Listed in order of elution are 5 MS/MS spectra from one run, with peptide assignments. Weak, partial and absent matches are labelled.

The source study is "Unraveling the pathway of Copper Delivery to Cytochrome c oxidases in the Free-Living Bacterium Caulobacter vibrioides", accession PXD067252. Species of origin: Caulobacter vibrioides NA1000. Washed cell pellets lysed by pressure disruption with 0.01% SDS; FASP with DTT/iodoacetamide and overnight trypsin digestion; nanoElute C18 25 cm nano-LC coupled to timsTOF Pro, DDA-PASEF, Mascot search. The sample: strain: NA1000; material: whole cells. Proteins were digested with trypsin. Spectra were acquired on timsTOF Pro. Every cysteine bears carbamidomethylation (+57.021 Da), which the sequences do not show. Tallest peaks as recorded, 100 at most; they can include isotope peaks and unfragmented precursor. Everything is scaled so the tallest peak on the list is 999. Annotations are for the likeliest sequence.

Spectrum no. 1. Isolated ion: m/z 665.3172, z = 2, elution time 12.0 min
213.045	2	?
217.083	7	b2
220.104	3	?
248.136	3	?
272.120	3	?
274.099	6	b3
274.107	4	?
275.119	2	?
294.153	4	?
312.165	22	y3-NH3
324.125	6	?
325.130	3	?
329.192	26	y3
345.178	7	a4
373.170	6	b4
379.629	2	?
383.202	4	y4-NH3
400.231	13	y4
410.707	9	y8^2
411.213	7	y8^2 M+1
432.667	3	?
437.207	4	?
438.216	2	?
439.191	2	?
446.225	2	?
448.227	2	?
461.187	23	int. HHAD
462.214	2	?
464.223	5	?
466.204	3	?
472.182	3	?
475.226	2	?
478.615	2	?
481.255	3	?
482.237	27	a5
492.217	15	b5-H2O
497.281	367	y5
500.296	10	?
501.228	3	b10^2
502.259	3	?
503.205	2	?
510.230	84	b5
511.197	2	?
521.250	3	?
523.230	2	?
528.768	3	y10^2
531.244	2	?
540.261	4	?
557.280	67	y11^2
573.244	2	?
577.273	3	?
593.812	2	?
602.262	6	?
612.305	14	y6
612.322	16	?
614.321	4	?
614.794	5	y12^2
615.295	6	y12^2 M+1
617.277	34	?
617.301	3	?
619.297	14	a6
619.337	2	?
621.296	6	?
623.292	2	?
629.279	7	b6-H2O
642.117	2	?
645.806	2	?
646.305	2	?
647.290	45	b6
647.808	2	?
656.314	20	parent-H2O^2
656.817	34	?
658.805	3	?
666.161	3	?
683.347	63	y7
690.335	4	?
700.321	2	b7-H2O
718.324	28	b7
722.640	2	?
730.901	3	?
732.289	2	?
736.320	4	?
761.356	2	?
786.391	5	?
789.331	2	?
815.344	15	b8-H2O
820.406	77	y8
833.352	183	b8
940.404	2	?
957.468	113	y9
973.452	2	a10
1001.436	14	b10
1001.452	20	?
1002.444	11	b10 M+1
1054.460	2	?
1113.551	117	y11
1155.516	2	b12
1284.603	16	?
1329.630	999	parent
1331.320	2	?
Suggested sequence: TN[Deamidated]GVHHADPAPGR, probability 95%
Mass error: -1.7 ppm; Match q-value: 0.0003; Measured neutral mass: 1328.620 Da; Order taken from the database: P11-G12

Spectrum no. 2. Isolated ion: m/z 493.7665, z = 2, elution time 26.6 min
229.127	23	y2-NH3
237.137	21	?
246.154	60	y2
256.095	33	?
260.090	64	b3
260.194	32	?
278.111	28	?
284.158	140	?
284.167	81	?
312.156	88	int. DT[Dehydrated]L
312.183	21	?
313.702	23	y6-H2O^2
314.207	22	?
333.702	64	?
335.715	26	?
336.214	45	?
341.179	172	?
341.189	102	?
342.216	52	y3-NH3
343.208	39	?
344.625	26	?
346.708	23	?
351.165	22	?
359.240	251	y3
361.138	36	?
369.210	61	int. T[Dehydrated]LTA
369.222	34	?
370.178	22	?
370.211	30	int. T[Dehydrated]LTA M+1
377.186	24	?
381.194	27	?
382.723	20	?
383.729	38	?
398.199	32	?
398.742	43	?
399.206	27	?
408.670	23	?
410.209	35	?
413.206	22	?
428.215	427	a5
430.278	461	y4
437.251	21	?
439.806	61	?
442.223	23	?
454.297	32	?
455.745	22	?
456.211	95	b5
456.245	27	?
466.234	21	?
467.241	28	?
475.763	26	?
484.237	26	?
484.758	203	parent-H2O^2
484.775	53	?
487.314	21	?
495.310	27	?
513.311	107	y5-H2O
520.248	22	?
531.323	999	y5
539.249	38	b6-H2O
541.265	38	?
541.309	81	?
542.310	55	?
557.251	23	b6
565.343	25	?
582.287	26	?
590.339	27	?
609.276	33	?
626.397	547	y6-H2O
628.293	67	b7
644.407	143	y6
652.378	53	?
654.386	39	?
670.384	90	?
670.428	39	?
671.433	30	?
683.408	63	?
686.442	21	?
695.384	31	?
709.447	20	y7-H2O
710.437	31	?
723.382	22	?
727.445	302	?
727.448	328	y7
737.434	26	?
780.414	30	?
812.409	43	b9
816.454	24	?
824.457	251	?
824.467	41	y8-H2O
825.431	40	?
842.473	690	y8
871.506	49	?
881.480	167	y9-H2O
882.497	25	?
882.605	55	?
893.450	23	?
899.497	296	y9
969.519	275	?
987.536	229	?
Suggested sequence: SGDT[Dehydrated]LTAIAR, probability 40% or SGDTLT[Dehydrated]AIAR, probability 10%
Localization is not certain.
Measured neutral mass: 985.518 Da

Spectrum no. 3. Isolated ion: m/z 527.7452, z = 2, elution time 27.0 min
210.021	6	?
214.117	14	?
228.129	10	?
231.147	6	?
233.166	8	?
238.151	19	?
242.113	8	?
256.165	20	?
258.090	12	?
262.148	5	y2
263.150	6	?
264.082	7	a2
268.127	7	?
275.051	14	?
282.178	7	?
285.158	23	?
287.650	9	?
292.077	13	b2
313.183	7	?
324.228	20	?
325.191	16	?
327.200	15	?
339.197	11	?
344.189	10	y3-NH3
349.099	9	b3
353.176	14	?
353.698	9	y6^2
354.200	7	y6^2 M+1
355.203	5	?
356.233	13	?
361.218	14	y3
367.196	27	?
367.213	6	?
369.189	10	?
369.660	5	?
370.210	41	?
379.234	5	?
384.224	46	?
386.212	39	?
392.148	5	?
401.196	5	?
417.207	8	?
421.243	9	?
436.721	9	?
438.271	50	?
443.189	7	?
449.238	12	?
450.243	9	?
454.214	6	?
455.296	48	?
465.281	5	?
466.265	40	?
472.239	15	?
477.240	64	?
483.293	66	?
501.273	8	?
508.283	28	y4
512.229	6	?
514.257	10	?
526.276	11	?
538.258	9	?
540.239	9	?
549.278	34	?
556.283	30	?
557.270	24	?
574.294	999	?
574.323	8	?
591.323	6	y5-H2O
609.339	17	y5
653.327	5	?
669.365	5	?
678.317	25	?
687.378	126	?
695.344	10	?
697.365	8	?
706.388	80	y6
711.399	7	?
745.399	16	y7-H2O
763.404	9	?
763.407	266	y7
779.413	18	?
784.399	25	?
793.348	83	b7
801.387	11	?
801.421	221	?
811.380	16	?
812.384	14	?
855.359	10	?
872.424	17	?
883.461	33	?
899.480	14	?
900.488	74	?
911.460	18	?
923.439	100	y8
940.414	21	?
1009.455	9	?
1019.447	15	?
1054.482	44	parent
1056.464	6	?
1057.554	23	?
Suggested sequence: MCGPTFVSR, probability 99%
Mass error: +2.2 ppm; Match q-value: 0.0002; Measured neutral mass: 1053.476 Da; Specificity: one end was not made by the enzyme; Order taken from the database: S8-R9

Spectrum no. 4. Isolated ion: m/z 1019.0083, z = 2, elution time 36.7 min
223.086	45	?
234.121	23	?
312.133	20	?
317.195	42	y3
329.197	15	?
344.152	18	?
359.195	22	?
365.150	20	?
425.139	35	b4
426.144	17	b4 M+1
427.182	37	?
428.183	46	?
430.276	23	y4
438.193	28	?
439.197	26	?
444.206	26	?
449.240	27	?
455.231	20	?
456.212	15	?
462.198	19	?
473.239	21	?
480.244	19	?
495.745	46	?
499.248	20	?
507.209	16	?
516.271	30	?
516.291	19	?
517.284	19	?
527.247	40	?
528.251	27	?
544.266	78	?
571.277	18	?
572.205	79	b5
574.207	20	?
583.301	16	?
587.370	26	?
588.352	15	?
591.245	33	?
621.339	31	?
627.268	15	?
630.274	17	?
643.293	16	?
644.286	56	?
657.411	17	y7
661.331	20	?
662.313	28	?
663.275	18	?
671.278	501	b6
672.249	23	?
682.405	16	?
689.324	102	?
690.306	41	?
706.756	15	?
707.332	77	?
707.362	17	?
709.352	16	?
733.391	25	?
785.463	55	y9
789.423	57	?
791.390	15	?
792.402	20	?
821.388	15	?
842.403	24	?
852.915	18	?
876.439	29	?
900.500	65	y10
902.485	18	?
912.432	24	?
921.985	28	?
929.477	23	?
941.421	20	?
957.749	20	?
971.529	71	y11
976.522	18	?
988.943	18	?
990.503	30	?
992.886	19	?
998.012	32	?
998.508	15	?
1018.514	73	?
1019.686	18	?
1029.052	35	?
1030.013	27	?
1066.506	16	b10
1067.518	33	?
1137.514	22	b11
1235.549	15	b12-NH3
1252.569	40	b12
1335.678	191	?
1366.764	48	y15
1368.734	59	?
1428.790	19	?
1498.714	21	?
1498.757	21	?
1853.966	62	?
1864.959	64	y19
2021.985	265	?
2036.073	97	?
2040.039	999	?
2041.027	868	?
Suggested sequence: DGHDFVPQAVAN[Deamidated]GAAGVLAAR, probability 99%
Mass error: -2.7 ppm; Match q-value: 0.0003; Measured neutral mass: 2036.002 Da; Order taken from the database: D1-G2, H3-D4, P7-V10, G13-A14, A15-V17, A19-R21

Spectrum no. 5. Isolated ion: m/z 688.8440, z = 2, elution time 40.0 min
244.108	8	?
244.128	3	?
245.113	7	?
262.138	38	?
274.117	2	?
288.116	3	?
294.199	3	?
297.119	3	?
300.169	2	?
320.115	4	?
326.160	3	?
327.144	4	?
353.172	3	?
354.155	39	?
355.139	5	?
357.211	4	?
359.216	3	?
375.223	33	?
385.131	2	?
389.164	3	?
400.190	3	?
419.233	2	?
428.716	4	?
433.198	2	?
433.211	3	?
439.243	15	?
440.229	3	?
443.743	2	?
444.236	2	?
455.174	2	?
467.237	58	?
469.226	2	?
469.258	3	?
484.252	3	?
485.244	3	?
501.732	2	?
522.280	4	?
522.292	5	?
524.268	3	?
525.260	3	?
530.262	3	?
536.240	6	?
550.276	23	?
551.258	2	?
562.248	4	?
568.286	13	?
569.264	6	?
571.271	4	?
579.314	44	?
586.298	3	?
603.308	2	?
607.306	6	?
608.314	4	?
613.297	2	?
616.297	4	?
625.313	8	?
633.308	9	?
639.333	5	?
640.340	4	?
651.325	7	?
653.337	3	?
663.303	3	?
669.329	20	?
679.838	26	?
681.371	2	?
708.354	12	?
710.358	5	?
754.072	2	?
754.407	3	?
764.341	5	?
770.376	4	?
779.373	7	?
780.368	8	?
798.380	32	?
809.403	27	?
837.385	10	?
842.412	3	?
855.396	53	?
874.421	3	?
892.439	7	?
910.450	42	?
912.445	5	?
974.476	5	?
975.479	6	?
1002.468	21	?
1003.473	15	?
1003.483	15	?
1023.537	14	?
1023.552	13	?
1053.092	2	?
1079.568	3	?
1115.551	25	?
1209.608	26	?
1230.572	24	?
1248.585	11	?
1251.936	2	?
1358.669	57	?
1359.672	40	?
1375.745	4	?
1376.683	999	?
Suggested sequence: no reliable match
Measured neutral mass: 1375.673 Da